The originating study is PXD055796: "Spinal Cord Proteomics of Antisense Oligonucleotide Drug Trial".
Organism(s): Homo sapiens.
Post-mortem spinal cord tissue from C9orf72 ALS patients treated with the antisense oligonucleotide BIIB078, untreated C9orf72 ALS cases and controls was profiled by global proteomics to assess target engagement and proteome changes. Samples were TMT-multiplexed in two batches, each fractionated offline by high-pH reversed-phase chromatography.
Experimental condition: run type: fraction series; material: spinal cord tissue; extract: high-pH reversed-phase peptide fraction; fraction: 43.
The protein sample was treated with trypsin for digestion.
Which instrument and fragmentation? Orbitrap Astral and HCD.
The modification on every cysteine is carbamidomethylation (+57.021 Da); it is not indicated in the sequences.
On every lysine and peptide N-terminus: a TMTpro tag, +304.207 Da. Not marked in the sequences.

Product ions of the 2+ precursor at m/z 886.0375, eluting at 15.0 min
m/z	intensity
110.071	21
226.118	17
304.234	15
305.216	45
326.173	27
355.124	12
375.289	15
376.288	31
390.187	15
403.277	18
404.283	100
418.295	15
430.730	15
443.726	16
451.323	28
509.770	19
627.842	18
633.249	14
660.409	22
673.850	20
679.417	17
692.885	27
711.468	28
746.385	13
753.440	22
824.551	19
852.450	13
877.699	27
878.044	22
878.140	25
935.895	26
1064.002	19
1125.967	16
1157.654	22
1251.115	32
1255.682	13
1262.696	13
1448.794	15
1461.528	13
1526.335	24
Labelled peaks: y1 +K 451.323, y3 +FL 711.468, y4 +L 824.551, y7 +DMS 1157.654, b1 +V 404.283, a1 376.288, internal-PLD 326.173, intact tag 305.216
Possible sequences:
#1 VPLDMSLFLK	confident
Chemical formula: C71[13C]14H141N13[15N]4O20S | Calculated monoisotopic mass: 1770.0611 Da | Error: -0.3 ppm | Backbone bonds with an ion: 5 of 9 | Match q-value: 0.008 | From protein: Unconventional myosin-Va (MYO5A, Q9Y4I1) | Species: Homo sapiens | Order not shown by the fragments: P2-L3, D4-S6, F8-L9